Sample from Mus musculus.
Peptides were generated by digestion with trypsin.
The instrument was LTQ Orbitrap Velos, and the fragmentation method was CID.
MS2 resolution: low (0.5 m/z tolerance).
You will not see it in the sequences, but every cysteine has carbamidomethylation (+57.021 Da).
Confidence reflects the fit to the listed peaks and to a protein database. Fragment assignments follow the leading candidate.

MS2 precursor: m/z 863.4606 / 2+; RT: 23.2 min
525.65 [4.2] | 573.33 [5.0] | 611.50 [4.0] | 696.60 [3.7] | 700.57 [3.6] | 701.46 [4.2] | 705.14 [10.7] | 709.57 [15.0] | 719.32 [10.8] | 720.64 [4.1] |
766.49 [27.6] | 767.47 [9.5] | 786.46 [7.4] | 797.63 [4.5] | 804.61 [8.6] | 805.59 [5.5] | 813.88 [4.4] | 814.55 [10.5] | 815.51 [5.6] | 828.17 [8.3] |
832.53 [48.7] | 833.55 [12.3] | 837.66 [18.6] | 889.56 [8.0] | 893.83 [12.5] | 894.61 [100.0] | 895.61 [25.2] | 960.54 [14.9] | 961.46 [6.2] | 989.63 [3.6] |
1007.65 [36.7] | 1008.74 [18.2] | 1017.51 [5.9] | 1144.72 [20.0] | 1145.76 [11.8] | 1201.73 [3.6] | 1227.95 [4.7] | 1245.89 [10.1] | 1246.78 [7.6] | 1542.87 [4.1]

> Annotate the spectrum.
y7 (709.57), y8 +G (766.49), y9 +A (837.66), y10 +G (894.61), y11 +L (1007.65), y12 +H (1144.72), y13 +T (1245.89), y14++ +Y (705.14), y15++ +Y (786.46), b6 (719.32), b7 +L (832.53), b8 +G (889.56), b9 +A (960.54), b10 +G (1017.51), b12 +PS (1201.73), b6-H2O (701.46), b7-H2O (814.55), a7 (804.61), y8 iso1 (767.47), b7-H2O iso1 (815.51), b7 iso1 (833.55), y10 iso1 (895.61), b9 iso1 (961.46), y11 iso1 (1008.74), y12 iso1 (1145.76), y13 iso1 (1246.78)

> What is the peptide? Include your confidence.
GPYYTHLGAGPSVAAVR(+10)
Chance of being right: 0.99

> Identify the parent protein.
Methylcytosine dioxygenase TET1 (Tet1, Q3URK3), residues 1382 to 1398.

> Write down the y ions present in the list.
y7, y8, y9, y10, y11, y12, y13, y14 and y15.

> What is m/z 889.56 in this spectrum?
Peak at m/z 889.56, assigned b8: the first 8 residues (GPYYTHLG), charge 1+.

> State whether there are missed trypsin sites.
There are none.